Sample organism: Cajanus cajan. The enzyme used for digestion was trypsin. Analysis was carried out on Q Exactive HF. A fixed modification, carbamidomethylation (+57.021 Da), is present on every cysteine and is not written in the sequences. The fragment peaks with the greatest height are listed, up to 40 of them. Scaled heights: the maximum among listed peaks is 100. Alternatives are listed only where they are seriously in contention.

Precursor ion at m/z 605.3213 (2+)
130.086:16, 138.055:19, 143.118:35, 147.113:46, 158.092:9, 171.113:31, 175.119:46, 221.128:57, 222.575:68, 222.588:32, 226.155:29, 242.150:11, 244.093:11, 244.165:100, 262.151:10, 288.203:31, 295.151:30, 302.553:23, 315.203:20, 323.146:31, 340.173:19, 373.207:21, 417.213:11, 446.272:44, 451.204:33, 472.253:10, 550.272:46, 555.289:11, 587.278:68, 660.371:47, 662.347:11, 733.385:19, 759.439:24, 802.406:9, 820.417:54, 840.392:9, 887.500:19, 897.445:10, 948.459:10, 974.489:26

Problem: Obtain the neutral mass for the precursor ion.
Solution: 1208.628 Da [(m/z − 1.00728) × 2].

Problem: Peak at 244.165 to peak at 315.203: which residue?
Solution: Here the gap is 71.038, a match for alanine (A) with its residue mass of 71.037.

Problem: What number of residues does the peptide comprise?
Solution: Number of residues: 12.

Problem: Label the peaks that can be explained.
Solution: y1 (147.11), y2 (244.17), y3 (315.20), y6 (660.37), y7 (759.44), y8 (887.50), b4 (323.15), b5 (451.20), b6 (550.27), y1-NH3 (130.09), y2-H2O (226.16), a3 (158.09), a4 (295.15), internal-PTFA (417.21)

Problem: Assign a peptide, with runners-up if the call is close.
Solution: GAGHQVPTFAPK
Match probability: 0.99